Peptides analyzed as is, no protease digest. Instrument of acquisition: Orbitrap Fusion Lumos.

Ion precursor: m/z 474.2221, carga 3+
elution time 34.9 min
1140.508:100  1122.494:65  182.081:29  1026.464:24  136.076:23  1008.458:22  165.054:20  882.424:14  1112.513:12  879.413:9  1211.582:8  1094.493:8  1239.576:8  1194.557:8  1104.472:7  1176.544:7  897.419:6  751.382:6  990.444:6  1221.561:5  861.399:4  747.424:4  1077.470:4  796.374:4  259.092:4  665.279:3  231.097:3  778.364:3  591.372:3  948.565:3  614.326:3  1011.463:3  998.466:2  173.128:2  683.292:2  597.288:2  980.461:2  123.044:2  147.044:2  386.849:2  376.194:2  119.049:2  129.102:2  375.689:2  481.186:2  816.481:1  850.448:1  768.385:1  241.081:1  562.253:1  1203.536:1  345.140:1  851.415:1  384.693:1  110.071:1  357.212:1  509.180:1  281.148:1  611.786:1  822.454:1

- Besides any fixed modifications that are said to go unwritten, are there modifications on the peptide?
  No, none to report.

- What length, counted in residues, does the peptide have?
  11 residues in total.

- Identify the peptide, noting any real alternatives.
  1. EEMHRLTENVY	high, 99%

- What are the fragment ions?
  110.07 H immonium, 136.08 Y immonium, 182.08 y1, 231.10 a2, 241.08 b2-H2O, 259.09 b2, 281.15 y2, 345.14 internal TEN, 509.18 b4-H2O, 665.28 b5-H2O, 683.29 b5, 768.39 a6, 778.36 b6-H2O, 796.37 b6, 879.41 b7-H2O, 897.42 b7, 998.47 a8, 1008.46 b8-H2O, 1026.46 b8, 1112.51 a9, 1122.49 b9-H2O, 1140.51 b9, 1211.58 a10, 1221.56 b10-H2O, 1239.58 b10

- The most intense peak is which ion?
  At m/z 1140.508: b9, corresponding to the first 9 residues (EEMHRLTEN), charge 1+.

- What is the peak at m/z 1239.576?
  m/z 1239.576, ion b10, the first 10 residues (EEMHRLTENV), charge 1+.

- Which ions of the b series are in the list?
  b2, b5, b6, b7, b8, b9 and b10.

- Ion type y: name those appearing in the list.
  y1 and y2.